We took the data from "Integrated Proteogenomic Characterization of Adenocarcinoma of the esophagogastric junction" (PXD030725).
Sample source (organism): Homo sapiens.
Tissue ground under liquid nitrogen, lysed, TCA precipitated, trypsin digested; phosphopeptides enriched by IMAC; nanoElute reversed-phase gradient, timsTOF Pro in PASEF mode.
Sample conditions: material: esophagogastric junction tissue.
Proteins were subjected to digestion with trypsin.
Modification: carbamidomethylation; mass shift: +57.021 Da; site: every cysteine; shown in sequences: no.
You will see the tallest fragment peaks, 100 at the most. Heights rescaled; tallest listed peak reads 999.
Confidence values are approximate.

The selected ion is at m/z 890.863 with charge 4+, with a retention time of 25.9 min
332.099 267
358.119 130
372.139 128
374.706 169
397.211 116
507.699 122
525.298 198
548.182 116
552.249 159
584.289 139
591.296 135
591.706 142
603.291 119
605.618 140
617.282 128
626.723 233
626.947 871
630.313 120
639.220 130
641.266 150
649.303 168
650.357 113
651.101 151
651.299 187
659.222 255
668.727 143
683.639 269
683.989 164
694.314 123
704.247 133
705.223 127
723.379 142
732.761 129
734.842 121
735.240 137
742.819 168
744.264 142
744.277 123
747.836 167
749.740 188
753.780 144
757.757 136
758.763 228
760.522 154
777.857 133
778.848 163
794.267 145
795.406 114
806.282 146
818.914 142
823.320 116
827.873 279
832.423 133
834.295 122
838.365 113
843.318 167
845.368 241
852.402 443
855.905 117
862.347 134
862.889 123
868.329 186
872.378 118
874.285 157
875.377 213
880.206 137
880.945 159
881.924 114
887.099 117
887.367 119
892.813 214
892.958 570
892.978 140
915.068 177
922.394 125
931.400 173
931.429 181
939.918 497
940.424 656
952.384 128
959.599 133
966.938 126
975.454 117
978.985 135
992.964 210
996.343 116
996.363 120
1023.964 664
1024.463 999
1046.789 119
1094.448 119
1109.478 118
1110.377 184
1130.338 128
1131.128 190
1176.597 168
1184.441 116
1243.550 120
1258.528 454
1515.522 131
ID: GNCFCYGHASECAPAPGAPAHAEGM[+15.9949]VHGACICK [probable, 90%]
Mods: oxidation on M25 | Molecular formula: C146H218N46O47S6 | Theoretical neutral mass: 3559.4407 Da | Explained intensity: 29% | Cleavages seen: 9 of 32 | From protein: Laminin subunit beta-2 (LAMB2, P55268) | Position in protein: 281-313 | Taxon: Homo sapiens | Precursor neutral mass: 3559.423 Da
Identified fragments: 332.099: b3; 626.947: y18(3+); 651.299: y5; 757.757: b13(2+); 778.848: y14(2+); 806.282: b14(2+); 845.368: y7; 862.889: y16(2+); 931.400: y18-NH3(2+); 939.918: y18(2+); 940.424: y18(2+) isotope; 966.938: y19-NH3(2+); 975.454: y19(2+); 996.343: b8; 1023.964: y20(2+); 1024.463: y20(2+) isotope